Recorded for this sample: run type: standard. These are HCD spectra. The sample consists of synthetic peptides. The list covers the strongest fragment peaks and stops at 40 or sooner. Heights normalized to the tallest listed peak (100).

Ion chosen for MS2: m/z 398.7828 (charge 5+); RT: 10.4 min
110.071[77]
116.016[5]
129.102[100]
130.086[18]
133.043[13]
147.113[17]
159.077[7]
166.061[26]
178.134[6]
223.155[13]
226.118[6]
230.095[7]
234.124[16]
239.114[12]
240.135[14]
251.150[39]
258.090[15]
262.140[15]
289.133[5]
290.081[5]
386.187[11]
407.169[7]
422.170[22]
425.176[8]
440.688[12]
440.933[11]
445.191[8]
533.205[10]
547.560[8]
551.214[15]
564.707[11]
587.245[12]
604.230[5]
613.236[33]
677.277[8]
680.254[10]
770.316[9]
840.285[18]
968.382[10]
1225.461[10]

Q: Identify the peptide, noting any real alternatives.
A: VIHTGEKPC[Carbamidomethyl]KC[Carbamidomethyl]EEC[Carbamidomethyl]DK
Confidence: 99%

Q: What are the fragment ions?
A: 129.102 y1-H2O; 110.071 imm. H; 251.150 internal IH; 613.236 y9²⁺; 422.170 y3; 840.285 y6; 130.086 y1-NH3; 147.113 y1; 258.090 internal PC[Carbamidomethyl]; 262.140 y2; 551.214 y4; 223.155 internal IH-CO; 133.043 imm. C(cam); 239.114 internal HT; 386.187 internal KPC[Carbamidomethyl]; 564.707 y8²⁺; 968.382 y7; 1225.461 y9; 533.205 y4-H2O; 680.254 y5; 770.316 y12²⁺; 425.176 internal HTGE; 677.277 y10²⁺; 547.560 y13³⁺; 230.095 internal PC[Carbamidomethyl]-CO; 159.077 internal TG; 604.230 y9-H2O²⁺; 290.081 internal C[Carbamidomethyl]E; 289.133 internal C[Carbamidomethyl]K

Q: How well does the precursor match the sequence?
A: A theoretical m/z of 398.7824 puts the error at +1.1 ppm.

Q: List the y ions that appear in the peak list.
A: y1, y2, y3, y4, y5, y6, y7, y8, y9, y10, y12 and y13.

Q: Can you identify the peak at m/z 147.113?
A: The ion observed at m/z 147.113 is y1. It represents the last residue (K), charge 1+.